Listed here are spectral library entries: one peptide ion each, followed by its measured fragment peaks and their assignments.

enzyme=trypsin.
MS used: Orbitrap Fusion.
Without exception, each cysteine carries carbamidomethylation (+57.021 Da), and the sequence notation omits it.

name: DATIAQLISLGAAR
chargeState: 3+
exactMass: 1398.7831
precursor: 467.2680
Mz: [999.595,928.556,800.497,713.383,695.372,687.415,600.299,582.288,574.330,557.306,556.320,487.298,472.239,454.229,451.918,414.235,401.202,383.192,374.214,357.189,355.196,317.193,313.186,288.118,270.108,268.165,258.145,246.156,242.114,229.129,215.139,201.123,200.103,187.144,187.071,183.076,175.119,173.128,159.076,158.092]
y: [6,2,13,6,8,22,6,11,100,2,3,22,8,7,6,2,6,11,58,6,5,5,12,12,13,4,4,2,3,6,6,5,13,12,12,3,13,11,21,3]
ion: ["y10","y9","y8","b7","b7-H2O","y7","b6","b6-H2O","y6","y6-NH3","y6-H2O","y5","b5","b5-H2O",null,"internal TIAQ","b4","b4-H2O","y4","y4-NH3",null,"y3","internal IAQ","b3","b3-H2O",null,"internal SLG","y2",null,"y2-NH3","internal TI","internal IS","internal AQ","internal TI-CO","b2",null,"y1","internal IS-CO","a2","y1-NH3"]
How sure: 99%

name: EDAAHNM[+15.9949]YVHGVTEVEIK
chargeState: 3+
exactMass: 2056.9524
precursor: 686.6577
Mz: [1318.761,1047.416,1011.545,900.390,874.486,867.895,817.464,785.833,777.331,776.827,767.270,753.363,719.410,718.394,712.299,707.320,680.654,659.656,621.253,612.753,612.248,593.265,589.253,524.210,506.275,431.085,361.027,360.027,357.068,356.070,316.113,297.726,260.196,245.077,229.118,199.071,147.112,136.076,130.086,129.102]
y: [18,20,32,23,71,30,23,29,41,30,19,18,20,26,26,23,25,36,32,21,20,21,23,24,27,29,41,32,27,20,22,19,81,34,22,19,92,24,50,100]
ion: [null,"b9","y9",null,"y8",null,"y7","b14 2+","b14-H2O 2+ M+1","b14-H2O 2+","b7-H2O",null,null,"y6","b13-H2O 2+",null,"precursor-H2O 3+",null,"b11 2+","b11-H2O 2+ M+1","b11-H2O 2+",null,null,"b5","y9 2+",null,null,null,null,null,"b3",null,"y2","b2","internal EV",null,"y1","immonium Y","y1-NH3","y1-H2O"]
How sure: 99%

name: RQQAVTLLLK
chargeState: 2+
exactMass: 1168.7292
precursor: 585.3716
Mz: [1062.474,1061.475,1023.631,995.632,956.598,910.547,882.550,865.530,825.529,798.456,797.462,779.447,769.466,726.505,725.505,684.378,666.368,641.410,583.331,528.321,512.318,505.276,484.264,470.308,342.692,333.687,288.202,260.196,227.066,226.119,213.159,207.113,199.180,185.164,175.119,147.113,136.076,130.086,129.102,120.081]
y: [10,5,34,30,17,72,58,4,4,7,100,4,34,15,13,53,28,5,13,4,6,21,5,13,22,18,9,27,4,10,4,19,4,10,17,39,9,22,41,17]
ion: [null,null,"b9","y9-H2O",null,"b8","a8",null,null,null,"b7","b7-H2O","a7",null,null,"b6","b6-H2O",null,"b5",null,"b9 2+",null,"b4",null,"b6 2+","b6-H2O 2+",null,"y2",null,null,null,null,null,null,null,"y1",null,"y1-NH3","y1-H2O",null]
How sure: 99%

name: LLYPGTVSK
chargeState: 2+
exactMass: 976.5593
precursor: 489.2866
Mz: [751.397,733.388,686.444,588.334,570.323,518.259,500.249,491.281,472.255,460.239,442.229,434.260,424.218,419.191,418.994,416.250,401.180,355.196,337.186,333.212,327.202,314.170,311.171,309.191,294.671,261.123,256.129,249.159,238.118,234.144,233.128,227.175,216.134,201.123,199.180,155.081,147.113,136.075,130.086,129.102]
y: [38,8,4,90,13,5,5,21,4,6,7,9,7,5,10,4,7,14,17,13,17,7,5,13,17,4,27,6,22,18,5,38,6,4,100,7,9,81,7,23]
ion: ["y7","y7-H2O",null,"y6","y6-H2O",null,null,"y5",null,null,"internal PGTVS","y4",null,"internal YPGT",null,"y4-H2O",null,"internal PGTV",null,"y3",null,null,null,null,"y6 2+","internal YP","internal PGT",null,"internal PGT-H2O","y2","internal YP-CO","b2","y2-H2O","internal TV","a2","internal PG","y1","immonium Y","y1-NH3","y1-H2O"]
How sure: 99%

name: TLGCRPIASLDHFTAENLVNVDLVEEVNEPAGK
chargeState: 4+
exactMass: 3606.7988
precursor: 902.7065
Mz: [1299.641,1241.564,1213.105,1212.596,1184.615,1155.595,1105.553,1091.547,1071.532,1048.534,1046.514,999.499,999.001,989.979,985.004,972.463,954.454,942.457,933.453,931.440,922.517,920.480,885.936,885.435,843.422,820.917,801.917,785.397,770.394,714.379,615.312,483.256,372.223,329.145,229.118,215.139,214.118,204.134,186.124,120.080]
y: [16,18,27,16,21,9,31,11,24,35,14,97,68,13,17,49,9,100,14,9,15,14,39,30,25,12,14,12,13,19,20,9,74,17,10,18,26,11,17,12]
ion: ["y12",null,"b22 2+ M+1","b22 2+","b11",null,"b20 2+",null,"y10","b19 2+",null,"b18 2+ M+1","b18 2+",null,null,"y9","y9-H2O","b17 2+","b17-H2O 2+",null,null,null,"b16 2+ M+1","b16 2+","y8","b15 2+",null,"b14 2+","b21 3+","y7","y6","y5-H2O","y4","internal NVD","internal LD","b2","internal VN","y2","y2-H2O","immonium F"]
How sure: 99%

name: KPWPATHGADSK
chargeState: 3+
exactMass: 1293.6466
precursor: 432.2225
Mz: [933.421,883.427,865.417,836.370,819.345,786.375,755.332,737.321,715.338,681.372,650.289,632.278,614.289,580.325,535.260,531.263,526.742,482.200,477.230,442.217,412.234,407.203,394.222,381.151,379.209,284.139,265.165,256.144,234.145,226.155,216.134,209.128,195.088,170.060,169.097,159.092,147.113,130.086,129.102,125.071]
y: [10,68,13,9,8,12,10,12,17,12,60,9,16,7,13,7,10,11,38,22,12,12,8,24,7,59,10,80,100,17,17,10,8,9,8,34,25,16,74,45]
ion: [null,"y9","y9-H2O",null,null,"y8",null,null,"y7","b6",null,null,"y6","b5","y10 2+","b10 2+","y10-NH3 2+",null,"y5","y9 2+","b3","internal PATH","b3-H2O","internal HGAD",null,"internal PW",null,"internal PW-CO","y2","b2","y2-H2O","b2-NH3","internal HG",null,"internal PA","immonium W","y1","y1-NH3","y1-H2O",null]
How sure: 98%